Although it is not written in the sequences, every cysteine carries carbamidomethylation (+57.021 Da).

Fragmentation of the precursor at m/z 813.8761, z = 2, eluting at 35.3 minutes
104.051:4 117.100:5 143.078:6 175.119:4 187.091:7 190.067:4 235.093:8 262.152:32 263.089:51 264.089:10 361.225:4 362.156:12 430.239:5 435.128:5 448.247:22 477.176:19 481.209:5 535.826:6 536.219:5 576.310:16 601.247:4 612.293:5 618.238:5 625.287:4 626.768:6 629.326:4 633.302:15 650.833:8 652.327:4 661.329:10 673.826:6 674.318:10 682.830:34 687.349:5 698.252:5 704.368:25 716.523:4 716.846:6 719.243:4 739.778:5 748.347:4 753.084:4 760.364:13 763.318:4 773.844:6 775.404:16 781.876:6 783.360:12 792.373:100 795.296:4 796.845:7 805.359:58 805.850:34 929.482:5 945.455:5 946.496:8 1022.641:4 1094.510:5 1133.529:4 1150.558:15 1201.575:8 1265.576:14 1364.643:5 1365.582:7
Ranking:
1. MMVDGM[Oxidation]K[Carbamyl]AQQSVSR (prob. 0.90)
Modified residues: oxidation on M6 and carbamylation on K7; Matched intensity: 57%; Backbone bonds with an ion: 12 of 13; Measured neutral mass: 1625.738 Da
Fragment ions: y1 at 175.119, y2 at 262.152, y3 at 361.225, y4 at 448.247, y5 at 576.310, y6 at 704.368, y7 at 775.404, y8 at 946.496, y10 at 1150.558, y11 at 1265.576, y11^2 at 633.302, y12 at 1364.643, y12^2 at 682.830, y13^2 at 748.347, b2 at 263.089, b3 at 362.156, b4 at 477.176, b12 at 1365.582, y4-H2O at 430.239, y6-NH3 at 687.349, y8-NH3 at 929.482, y10-NH3 at 1133.529, y12-CH4SO^2 at 650.833, y12-H2O^2 at 673.826, y12-NH3^2 at 674.318, a2 at 235.093, p-CH4SO^2 at 781.876, p-NH3^2 at 805.359, M immonium at 104.051

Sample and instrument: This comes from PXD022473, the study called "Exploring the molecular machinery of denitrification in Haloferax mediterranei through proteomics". Organism(s): Haloferax mediterranei ATCC 33500. Protein cleavage by trypsin. These are CID spectra.